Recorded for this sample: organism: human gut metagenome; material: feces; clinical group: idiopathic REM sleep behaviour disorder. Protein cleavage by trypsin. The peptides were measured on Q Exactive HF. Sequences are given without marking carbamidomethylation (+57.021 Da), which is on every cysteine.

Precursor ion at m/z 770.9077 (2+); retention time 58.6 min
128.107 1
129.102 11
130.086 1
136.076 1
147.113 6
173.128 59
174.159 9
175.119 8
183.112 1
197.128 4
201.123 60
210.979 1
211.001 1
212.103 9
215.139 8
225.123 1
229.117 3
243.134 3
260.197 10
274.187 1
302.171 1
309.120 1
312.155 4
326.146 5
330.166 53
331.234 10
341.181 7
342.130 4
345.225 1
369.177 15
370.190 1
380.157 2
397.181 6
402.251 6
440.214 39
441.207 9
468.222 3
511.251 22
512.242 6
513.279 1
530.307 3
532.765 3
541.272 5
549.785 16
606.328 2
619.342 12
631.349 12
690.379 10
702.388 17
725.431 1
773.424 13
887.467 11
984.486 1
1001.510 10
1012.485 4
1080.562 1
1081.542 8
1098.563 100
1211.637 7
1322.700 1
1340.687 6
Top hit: TVELPNNAATQGAVR (0.99)
Modified residues: none
Matched intensity: 69%
Measured neutral mass: 1539.801 Da
Residues whose order the peaks leave open: T1-V2, Q11-G12
Peak annotations:
128.107 1 none
129.102 11 none
130.086 1 none
136.076 1 none
147.113 6 none
173.128 59 a2+
174.159 9 none
175.119 8 y1+
183.112 1 b2-H2O+
197.128 4 none
201.123 60 b2+
210.979 1 none
211.001 1 none
212.103 9 int PN
215.139 8 int EL-CO
225.123 1 int EL-H2O
229.117 3 int VE
243.134 3 int EL
260.197 10 none
274.187 1 y2+
302.171 1 a3+
309.120 1 none
312.155 4 b3-H2O+
326.146 5 int PNN
330.166 53 b3+
331.234 10 none
341.181 7 none
342.130 4 none
345.225 1 y3+
369.177 15 none
370.190 1 none
380.157 2 none
397.181 6 int PNNA
402.251 6 none
440.214 39 none
441.207 9 none
468.222 3 int PNNAA
511.251 22 none
512.242 6 none
513.279 1 y5-NH3+
530.307 3 y5+
532.765 3 none
541.272 5 y11-NH3++
549.785 16 y11++
606.328 2 y12++
619.342 12 none
631.349 12 y6+
690.379 10 none
702.388 17 y7+
725.431 1 none
773.424 13 y8+
887.467 11 y9+
984.486 1 y10-NH3+
1001.510 10 y10+
1012.485 4 none
1080.562 1 y11-H2O+
1081.542 8 y11-NH3+
1098.563 100 y11+
1211.637 7 y12+
1322.700 1 none
1340.687 6 y13+